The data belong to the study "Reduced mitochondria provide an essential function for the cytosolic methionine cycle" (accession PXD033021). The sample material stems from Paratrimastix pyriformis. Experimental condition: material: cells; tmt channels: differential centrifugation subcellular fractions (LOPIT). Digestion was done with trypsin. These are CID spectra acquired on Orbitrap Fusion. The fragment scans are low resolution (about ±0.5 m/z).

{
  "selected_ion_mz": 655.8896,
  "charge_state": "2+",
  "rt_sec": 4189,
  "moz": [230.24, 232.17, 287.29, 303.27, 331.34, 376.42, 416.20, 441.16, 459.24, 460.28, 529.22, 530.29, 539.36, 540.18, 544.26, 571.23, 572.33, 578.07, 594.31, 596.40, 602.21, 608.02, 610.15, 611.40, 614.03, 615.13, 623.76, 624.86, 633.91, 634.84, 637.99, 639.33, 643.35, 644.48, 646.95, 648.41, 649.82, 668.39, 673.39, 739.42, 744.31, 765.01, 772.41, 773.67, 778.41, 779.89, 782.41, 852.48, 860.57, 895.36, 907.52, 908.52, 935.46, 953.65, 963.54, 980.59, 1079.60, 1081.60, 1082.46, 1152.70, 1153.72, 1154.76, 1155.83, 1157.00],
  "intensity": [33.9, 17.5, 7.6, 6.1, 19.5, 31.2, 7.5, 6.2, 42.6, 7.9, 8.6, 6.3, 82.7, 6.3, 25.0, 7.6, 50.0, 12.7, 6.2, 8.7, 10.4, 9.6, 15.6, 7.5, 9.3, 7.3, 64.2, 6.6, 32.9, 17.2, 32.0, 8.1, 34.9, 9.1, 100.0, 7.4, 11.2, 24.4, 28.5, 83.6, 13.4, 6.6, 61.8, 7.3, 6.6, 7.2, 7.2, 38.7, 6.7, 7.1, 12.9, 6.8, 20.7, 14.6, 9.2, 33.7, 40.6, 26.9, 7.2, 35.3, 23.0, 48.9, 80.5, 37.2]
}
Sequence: (+229.16)-TQIAQ(+0.98)YK(+229.16) (confidence 0.99)
Monoisotopic mass: 1309.7647 Da
Intensity explained: 48%
Bonds covered: 6 of 6
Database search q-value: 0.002
Source protein: Ubiquitin-activating enzyme E1 1 (PAPYR_214, A0ABQ8UWM5)
Organism: Paratrimastix pyriformis
Precursor neutral mass: 1309.765 Da
Peaks accounted for: a1+ (303.27), b1+ (331.34), y1+ (376.42), b2-H2O+ (441.16), b2+ (459.24), b2+ 13C (460.28), y2+ (539.36), y2+ 13C (540.18), a3+ (544.26), b3+ (572.33), b4+ (643.35), b4+ 13C (644.48), parent-H2O++ (646.95), y3+ (668.39), y4+ (739.42), b5+ (772.41), y5+ (852.48), a6+ (907.52), b6+ (935.46), y6-NH3+ (963.54), y6+ (980.59)